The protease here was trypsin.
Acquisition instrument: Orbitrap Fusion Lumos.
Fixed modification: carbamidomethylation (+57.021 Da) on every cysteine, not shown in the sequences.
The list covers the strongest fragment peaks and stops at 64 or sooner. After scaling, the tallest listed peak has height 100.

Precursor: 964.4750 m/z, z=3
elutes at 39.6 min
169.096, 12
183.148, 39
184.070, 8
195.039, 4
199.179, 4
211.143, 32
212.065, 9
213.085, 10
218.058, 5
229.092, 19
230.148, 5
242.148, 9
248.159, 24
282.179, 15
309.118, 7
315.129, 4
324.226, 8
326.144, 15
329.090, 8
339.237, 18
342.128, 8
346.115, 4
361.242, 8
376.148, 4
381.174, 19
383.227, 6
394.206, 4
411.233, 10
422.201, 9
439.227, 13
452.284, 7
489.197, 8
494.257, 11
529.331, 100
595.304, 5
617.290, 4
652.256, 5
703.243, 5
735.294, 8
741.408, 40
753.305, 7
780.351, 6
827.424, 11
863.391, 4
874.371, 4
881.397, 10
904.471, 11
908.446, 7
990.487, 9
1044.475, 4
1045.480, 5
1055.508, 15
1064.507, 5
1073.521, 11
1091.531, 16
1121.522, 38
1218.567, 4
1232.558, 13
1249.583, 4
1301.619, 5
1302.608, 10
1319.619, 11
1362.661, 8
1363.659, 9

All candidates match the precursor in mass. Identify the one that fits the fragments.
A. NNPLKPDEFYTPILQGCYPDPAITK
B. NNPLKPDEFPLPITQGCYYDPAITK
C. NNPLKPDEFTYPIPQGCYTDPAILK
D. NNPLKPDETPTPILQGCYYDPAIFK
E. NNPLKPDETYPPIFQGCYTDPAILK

A

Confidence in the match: 0.99
Ion assignments: y2+ 248.16 | y3+ 361.24 | y5+ 529.33 | y7+ 741.41 | y8+ 904.47 | y9+ 1064.51 | y10+ 1121.52 | y11+ 1249.58 | y12+ 1362.66 | b2+ 229.09 | b3+ 326.14 | b4+ 439.23 | b8+ 908.45 | b9+ 1055.51 | b10+ 1218.57 | b11+ 1319.62 | y2-H2O+ 230.15 | y11-NH3+ 1232.56 | b2-NH3+ 212.07 | b3-NH3+ 309.12 | b4-NH3+ 422.20 | b11-H2O+ 1301.62 | a4+ 411.23 | internal-PA 169.10 | internal-PL-CO 183.15 | internal-PL 211.14 | internal-PD 213.09 | internal-GC 218.06 | internal-LQ 242.15 | internal-PAI 282.18 | internal-PIL 324.23 | internal-PLK 339.24 | internal-PDE 342.13 | internal-QGC 346.12 | internal-YPD 376.15 | internal-PDPA 381.17 | internal-PAIT 383.23 | internal-PILQ 452.28 | internal-PDEF 489.20 | internal-PDPAI 494.26 | internal-PDPAIT 595.30 | internal-PDEFY 652.26 | internal-PDEFYT 753.31 | y12+ 13C 1363.66